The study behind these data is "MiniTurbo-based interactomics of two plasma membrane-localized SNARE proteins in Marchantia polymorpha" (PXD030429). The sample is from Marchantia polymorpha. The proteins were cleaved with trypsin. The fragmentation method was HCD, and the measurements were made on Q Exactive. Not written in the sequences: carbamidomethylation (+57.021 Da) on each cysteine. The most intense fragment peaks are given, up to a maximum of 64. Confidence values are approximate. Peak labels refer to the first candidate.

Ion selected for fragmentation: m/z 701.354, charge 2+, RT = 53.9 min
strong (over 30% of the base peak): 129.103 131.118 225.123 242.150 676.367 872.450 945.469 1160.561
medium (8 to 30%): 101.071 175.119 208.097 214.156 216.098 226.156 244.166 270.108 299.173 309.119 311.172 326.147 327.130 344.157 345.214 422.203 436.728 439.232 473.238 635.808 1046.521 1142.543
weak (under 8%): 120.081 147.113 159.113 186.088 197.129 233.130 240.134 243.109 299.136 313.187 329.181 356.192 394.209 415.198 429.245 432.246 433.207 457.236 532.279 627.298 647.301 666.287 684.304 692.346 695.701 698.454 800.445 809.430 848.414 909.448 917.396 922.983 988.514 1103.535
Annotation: y1 147.113; y2 244.166; y3 345.214; y4 432.246; y6 676.367; y8 848.414; y9 945.469; y9++ 473.238; y10 1046.521; y11 1103.535; y12 1160.561; b2 242.150; b3 299.173; b4 356.192; b5 457.236; y1-H2O 129.103; y2-H2O 226.156; y12-H2O 1142.543; y13-H2O++ 635.808; b2-NH3 225.123; b5-H2O 439.232; a2 214.156; a5 429.245; precursor-H2O++ 692.346; internal-QG 186.088; internal-GGT 216.098; internal-QGG 243.109; internal-PGD 270.108; internal-QGGT 344.157; internal-PFST 433.207; Q immonium 101.071; F immonium 120.081
Ranking:
1) LQGGTPGDPFSTPK: high
PTMs: none | Molecular formula: C62H96N16O21 | Backbone bonds with an ion: 10 of 13 | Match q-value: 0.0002 | Observed mass: 1400.693 Da | Stretches of unproven order: L1-Q2, G7-D8, P9-F10